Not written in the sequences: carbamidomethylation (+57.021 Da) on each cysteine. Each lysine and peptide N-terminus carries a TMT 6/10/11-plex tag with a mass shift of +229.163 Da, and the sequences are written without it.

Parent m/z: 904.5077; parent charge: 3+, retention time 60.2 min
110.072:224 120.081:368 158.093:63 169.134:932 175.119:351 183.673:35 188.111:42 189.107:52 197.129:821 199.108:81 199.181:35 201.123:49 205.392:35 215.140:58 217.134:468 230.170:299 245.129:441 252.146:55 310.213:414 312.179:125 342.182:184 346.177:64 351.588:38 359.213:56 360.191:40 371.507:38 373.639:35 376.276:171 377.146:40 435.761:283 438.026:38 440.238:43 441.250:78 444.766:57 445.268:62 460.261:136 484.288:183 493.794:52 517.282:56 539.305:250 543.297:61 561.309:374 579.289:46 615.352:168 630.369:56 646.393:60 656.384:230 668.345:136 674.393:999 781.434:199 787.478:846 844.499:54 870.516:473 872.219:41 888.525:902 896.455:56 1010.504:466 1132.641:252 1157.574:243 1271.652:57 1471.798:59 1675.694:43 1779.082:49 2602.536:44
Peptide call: ETTLITPFPVLLFGGDIEVQHR (99%)
Molecular formula: C123[13C]4H200N29[15N]O35
Precursor error: +4.3 ppm
Explained intensity: 84%
Backbone bonds with an ion: 16 of 21
Organism: Mus musculus
Marked peaks:
Imm-H 110.072
Imm-F 120.081
y1-NH3 158.093
internal PV-CO 169.134
y1 175.119
internal PV 197.129
internal TP 199.108
internal TL 215.140
internal PF-CO 217.134
whole tag 230.170
internal PF 245.129
internal PVL 310.213
y2 312.179
internal PFP 342.182
internal TPF 346.177
b1 359.213
internal FGGD 377.146
y3 440.238
internal PFPV 441.250
b2 460.261
y4 539.305
b3-H2O 543.297
b3 561.309
y10^2 579.289
b4-H2O 656.384
y5 668.345
b4 674.393
y6 781.434
b5 787.478
b6-H2O 870.516
b6 888.525
y7 896.455
y9 1010.504
b8 1132.641
y10 1157.574

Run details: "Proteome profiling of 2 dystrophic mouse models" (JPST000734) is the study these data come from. In terms of species, the sample is from Mus musculus. Experimental condition: strain: C57BL/6 background; material: tibialis anterior muscle; health: mixed: healthy and Duchenne muscular dystrophy models; time: 80 weeks of age; multiplexed genotypes: wild type, mdx, mdx52 (3 mice each); fraction: IEF fraction 54. For digestion, trypsin was used. Fragmentation was carried out by HCD, with Q Exactive as the instrument.